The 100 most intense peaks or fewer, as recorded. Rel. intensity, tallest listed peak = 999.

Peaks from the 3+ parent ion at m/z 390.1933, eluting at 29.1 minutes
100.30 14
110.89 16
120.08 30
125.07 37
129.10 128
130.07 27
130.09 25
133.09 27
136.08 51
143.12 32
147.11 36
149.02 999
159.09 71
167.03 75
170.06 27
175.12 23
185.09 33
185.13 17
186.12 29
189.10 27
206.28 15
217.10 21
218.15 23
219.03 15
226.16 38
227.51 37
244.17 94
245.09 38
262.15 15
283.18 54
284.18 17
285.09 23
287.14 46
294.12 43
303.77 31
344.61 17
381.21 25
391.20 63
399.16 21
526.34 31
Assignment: DPWDEPGKPK (likely, 70%)
Matched peaks:
ion	m/z
y1-H2O	129.10
y2	244.17
Imm-W	159.09
y2-H2O	226.16
y1	147.11
a2	185.09
y5	526.34
y1-NH3	130.09
b3	399.16

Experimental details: Source species: Drosophila melanogaster. The study asks how Drosophila Neuroligin 2 (DNlg2) controls F-actin assembly at the neuromuscular junction. Mass spectrometry was used to find DNlg2-interacting proteins. One experiment used GFP-Trap pull-down of EGFP-tagged DNlg2 against a GFP-only control. The other used GST pull-downs of the extracellular and intracellular DNlg2 fragments incubated with adult fly head lysate. The sample: extract: affinity pull-down. Cleaved with trypsin. Peptides were fragmented with HCD and the spectra were recorded on Q Exactive.